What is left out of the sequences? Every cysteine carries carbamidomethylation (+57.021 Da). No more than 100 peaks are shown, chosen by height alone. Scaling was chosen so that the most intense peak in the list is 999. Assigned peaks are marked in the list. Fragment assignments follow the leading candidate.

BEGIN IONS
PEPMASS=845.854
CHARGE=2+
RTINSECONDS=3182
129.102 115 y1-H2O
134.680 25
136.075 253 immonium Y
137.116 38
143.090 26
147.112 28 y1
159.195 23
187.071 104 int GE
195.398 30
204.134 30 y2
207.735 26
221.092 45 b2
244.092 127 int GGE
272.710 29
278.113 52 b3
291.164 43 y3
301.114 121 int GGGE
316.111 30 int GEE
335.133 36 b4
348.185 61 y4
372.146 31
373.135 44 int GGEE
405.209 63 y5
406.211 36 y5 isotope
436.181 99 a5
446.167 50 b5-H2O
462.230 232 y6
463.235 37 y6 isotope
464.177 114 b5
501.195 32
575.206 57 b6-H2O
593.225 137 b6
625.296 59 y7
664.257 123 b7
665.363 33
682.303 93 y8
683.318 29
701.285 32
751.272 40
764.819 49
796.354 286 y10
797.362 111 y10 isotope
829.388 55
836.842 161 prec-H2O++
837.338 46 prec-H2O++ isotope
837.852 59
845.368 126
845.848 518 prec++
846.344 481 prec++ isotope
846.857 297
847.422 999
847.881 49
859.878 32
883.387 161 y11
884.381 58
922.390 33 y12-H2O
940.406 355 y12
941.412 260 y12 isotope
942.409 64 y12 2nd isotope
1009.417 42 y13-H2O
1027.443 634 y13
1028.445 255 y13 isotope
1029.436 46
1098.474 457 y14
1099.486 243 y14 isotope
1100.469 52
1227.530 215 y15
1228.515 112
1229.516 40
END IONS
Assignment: YGGGEEASGSGGGYGGGSGK, confident, 99%
Molecular formula: C68H99N21O30 | Matched intensity: 73% | Bond coverage: 17 of 19 | Organism: Homo sapiens | Precursor neutral mass: 1689.693 Da

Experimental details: The origin of the sample is Homo sapiens. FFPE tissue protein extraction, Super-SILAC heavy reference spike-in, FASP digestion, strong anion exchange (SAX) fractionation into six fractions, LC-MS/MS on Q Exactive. Experimental condition: material: prostate tissue (FFPE radical prostatectomy); extract: whole cell protein extract, SAX fractionated; method: Super-SILAC spike-in reference, Q Exactive. The method of fragmentation was HCD.